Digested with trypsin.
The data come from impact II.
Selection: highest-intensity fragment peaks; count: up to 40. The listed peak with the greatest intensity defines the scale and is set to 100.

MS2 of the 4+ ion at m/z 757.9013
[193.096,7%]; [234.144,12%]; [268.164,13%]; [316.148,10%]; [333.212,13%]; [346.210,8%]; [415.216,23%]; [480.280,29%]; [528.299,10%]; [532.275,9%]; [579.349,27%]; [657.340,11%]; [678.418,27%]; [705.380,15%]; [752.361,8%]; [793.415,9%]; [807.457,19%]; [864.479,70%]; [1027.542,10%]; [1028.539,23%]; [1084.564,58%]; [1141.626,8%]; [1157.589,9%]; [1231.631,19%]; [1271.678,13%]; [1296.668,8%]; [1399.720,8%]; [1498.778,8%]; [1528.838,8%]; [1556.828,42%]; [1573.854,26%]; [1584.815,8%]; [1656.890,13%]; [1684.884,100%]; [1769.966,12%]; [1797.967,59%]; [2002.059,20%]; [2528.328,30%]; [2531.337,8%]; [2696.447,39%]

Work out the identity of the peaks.
234.144 [y_2]; 268.164 [b_3-H2O]; 316.148 [int. SVE]; 333.212 [y_3]; 346.210 [int. VVF]; 415.216 [b_4]; 480.280 [y_4]; 528.299 [b_5]; 579.349 [y_5]; 657.340 [b_6]; 678.418 [y_6]; 705.380 [b_12²⁺]; 807.457 [y_7]; 864.479 [y_8]; 1027.542 [y_9]; 1084.564 [y_10]; 1231.631 [y_11]; 1296.668 [b_11]; 1528.838 [a_13]; 1556.828 [b_13]; 1656.890 [a_14]; 1684.884 [b_14]; 1769.966 [a_15]; 1797.967 [b_15]; 2002.059 [b_17]

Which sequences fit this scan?
VSVEIEKPREELFQLFGYGEVVFVSK - secure, 99%

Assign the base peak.
m/z 1684.884 is identified as b_14, representing the first 14 residues (VSVEIEKPREELFQ), charge 1+.

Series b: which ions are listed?
b4, b5, b6, b11, b12, b13, b14, b15 and b17.

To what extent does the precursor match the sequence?
With a calculated m/z of 757.9062, the error comes to -6.5 ppm.